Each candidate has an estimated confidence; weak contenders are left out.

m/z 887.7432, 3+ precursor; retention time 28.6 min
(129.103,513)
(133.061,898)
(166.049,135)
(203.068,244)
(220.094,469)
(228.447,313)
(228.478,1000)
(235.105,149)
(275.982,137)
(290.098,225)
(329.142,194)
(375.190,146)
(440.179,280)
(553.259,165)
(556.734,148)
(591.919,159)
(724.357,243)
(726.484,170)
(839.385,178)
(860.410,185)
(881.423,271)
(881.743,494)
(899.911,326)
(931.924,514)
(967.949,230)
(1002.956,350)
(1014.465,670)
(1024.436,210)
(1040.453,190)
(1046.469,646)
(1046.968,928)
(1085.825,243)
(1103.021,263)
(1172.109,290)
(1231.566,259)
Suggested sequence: QAEQLSAAGEGGDAGRM(ox)DTEEARPAK
Certainty: 0.90
Monoisotopic mass: 2660.2096 Da
Matched intensity: 42%
Bonds covered: 7 of 25
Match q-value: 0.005
Source protein: RNA-binding protein PNO1 (PNO1, Q9NRX1)
Organism: Homo sapiens
Order taken from the database: Q1-A2, G9-D13, A14-K26
Ions assigned: 1046.968: y21(2+) M+1; 1046.469: y21(2+); 931.924: y18(2+); 129.103: y1-H2O; 881.743: p-H2O(3+); 1002.956: y20(2+); 440.179: b4-NH3; 1103.021: y22(2+); 1231.566: y24(2+); 724.357: y13(2+); 329.142: b3; 839.385: b9-NH3; 553.259: b5-NH3

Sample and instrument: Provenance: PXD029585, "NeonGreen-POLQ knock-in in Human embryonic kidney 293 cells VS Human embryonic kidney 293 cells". Sample origin: Homo sapiens. Conditions of this sample: strain: HEK-293T; material: nuclear extract; extract: mNeonGreen-Trap immunoprecipitation. Proteolysis: trypsin. The mass spectrometer used was Orbitrap Exploris 480, with HCD as the fragmentation method.